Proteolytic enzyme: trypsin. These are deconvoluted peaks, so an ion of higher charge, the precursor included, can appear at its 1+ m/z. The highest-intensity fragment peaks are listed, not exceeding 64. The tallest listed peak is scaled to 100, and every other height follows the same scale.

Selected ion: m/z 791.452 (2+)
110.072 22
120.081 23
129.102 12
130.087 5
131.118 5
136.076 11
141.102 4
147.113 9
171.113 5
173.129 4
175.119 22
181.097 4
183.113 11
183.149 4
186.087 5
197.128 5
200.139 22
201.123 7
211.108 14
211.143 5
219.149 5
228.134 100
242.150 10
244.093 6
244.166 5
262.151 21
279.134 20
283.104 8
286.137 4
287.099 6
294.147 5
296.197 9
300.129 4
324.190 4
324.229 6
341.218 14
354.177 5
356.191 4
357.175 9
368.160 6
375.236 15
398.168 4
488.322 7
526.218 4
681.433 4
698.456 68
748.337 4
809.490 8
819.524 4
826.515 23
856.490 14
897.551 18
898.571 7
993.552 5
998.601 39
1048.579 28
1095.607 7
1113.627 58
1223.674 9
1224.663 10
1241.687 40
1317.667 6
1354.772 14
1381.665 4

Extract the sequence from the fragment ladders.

The neutral mass of the precursor (m/z 791.452, 2+) is 1580.889 Da.

For the y series, read from the C-terminus and start from water plus a proton (19.018):
y1 175.119: +156.101 = R
y2 262.151: +87.032 = S
y3 375.236: +113.085 = L/I
y4 488.322: +113.086 = L/I
y6 698.456: +210.134 = tentatively L/I + P, order unknown
y7 826.515: +128.059 = Q
y8 897.551: +71.036 = A
y9 998.601: +101.050 = T
y10 1113.627: +115.026 = D
y11 1241.687: +128.060 = Q
y12 1354.772: +113.085 = L/I
Last y ion to whole peptide (MH+): 227.12 = tentatively A + R, or L/I + N, or Q + V, order unknown

b ions: N-terminus first, starting mass one proton (1.007):
b2 228.134: +227.127 = tentatively A + R, or L/I + N, or Q + V, order unknown
b3 341.218: +113.084 = L/I

Reading, N- to C-terminus: {227.127}LQDTAQ{210.134}LLSR (unresolved stretches are given as masses). Mass does not tell L from I, so L stands for either.

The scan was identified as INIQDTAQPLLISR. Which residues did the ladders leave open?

IN accounts for the 227.127 gap (calc. 227.127).
PL accounts for the 210.134 gap (calc. 210.137).
Total: 1580.889 Da calculated, 1580.889 Da from the precursor.

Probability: 99%
Labelled peaks: 173.129 is internal IS-CO, 175.119 is y1, 183.113 is internal IS-H2O, 183.149 is internal PL-CO, 200.139 is a2, 201.123 is internal IS, 211.108 is b2-NH3, 211.143 is internal PL, 228.134 is b2, 242.150 is internal IQ, 244.093 is internal QD, 262.151 is y2, 324.190 is b3-NH3, 324.229 is internal PLL, 341.218 is b3, 356.191 is internal NIQ, 357.175 is internal IQD, 375.236 is y3, 488.322 is y4, 681.433 is y6-NH3, 698.456 is y6, 809.490 is y7-NH3, 826.515 is y7, 897.551 is y8, 998.601 is y9, 1095.607 is y10-H2O, 1113.627 is y10, 1223.674 is y11-H2O, 1224.663 is y11-NH3, 1241.687 is y11, 1354.772 is y12